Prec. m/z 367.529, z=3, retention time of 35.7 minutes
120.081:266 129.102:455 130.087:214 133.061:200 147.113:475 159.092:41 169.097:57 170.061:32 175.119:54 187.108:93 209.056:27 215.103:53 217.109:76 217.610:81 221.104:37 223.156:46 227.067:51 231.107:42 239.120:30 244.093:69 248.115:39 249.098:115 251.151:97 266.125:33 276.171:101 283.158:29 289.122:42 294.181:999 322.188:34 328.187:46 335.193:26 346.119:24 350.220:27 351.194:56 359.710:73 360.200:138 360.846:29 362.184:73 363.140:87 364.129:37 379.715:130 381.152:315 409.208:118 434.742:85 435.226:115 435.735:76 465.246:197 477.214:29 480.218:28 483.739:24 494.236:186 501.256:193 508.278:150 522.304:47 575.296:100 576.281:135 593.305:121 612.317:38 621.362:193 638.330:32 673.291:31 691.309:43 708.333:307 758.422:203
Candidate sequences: {"VDQHLVDFK": 0.99}
Elemental formula: C50H77N13O15 | Monoisotopic mass: 1099.5662 Da | Matched intensity: 71% | Bonds covered: 8 of 8 | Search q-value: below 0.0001 | Source protein: Apolipoprotein A-IV (A0A8C4DD04) | Observed mass: 1099.565 Da | Order not fixed by the main ion series: none
Fragment matches:
147.113  y1
294.181  y2
409.208  y3
508.278  y4
621.362  y5
758.422  y6
379.715  y6++
501.256  y8++
215.103  b2
480.218  b4
593.305  b5
129.102  y1-H2O
130.087  y1-NH3
276.171  y2-H2O
434.742  y7-H2O++
435.226  y7-NH3++
575.296  b5-H2O
576.281  b5-NH3
187.108  a2
223.156  internal HL-CO
244.093  internal DQ
251.151  internal HL
266.125  internal QH
328.187  internal LVD
350.220  internal HLV
381.152  internal DQH
465.246  internal HLVD
494.236  internal DQHL
120.081  imm(F)

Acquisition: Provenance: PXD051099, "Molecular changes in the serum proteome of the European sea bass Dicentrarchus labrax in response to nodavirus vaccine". The sample was obtained from Dicentrarchus labrax. Sample conditions: material: blood serum. Digestion: trypsin. The instrument used was Orbitrap Exploris 480.